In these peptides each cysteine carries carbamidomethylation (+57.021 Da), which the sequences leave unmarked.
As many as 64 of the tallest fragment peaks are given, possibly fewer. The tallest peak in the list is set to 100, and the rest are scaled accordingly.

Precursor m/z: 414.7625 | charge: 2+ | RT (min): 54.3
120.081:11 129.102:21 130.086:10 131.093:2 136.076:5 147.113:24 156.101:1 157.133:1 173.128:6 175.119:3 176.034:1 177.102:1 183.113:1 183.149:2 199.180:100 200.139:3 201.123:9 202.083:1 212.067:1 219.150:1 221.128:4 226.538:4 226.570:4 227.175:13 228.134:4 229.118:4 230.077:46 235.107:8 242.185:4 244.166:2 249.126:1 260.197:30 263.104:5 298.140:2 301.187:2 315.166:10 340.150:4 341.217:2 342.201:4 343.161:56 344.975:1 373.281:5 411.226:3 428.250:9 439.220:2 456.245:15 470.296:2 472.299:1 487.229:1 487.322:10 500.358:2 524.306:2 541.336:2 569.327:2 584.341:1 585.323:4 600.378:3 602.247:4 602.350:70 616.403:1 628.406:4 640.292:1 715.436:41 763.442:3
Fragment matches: 129.102: y1-H2O; 130.086: y1-NH3; 147.113: y1; 199.180: a2; 200.139: internal NI-CO; 201.123: internal ID-CO; 202.083: internal DN-CO; 227.175: b2; 228.134: internal NI; 229.118: internal ID; 230.077: internal DN; 242.185: y2-H2O; 244.166: y4(2+); 260.197: y2; 341.217: internal NIL; 342.201: b3; 343.161: internal IDN; 373.281: y3; 428.250: a4; 439.220: b4-NH3; 456.245: b4; 470.296: y4-NH3; 487.322: y4; 541.336: a5; 569.327: b5; 584.341: y5-H2O; 585.323: y5-NH3; 602.350: y5; 715.436: y6
Suggested sequence: LIDNILK (very strong, 99%)
PTMs: none | Precursor error: -1.5 ppm | Intensity explained: 82% | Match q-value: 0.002 | From protein: Probable tRNA sulfurtransferase (thiI, H9UAT2) | Residues: 26-32 | Taxon: Fervidobacterium pennivorans | Precursor neutral mass: 827.510 Da | Stretches of unproven order: none

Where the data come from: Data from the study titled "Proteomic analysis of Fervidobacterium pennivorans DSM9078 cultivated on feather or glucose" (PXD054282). This one is from Fervidobacterium pennivorans DSM 9078. Sample details: strain: DSM 9078; genome: CP003260. Proteins were proteolysed with trypsin. Instrument | Orbitrap Exploris 480.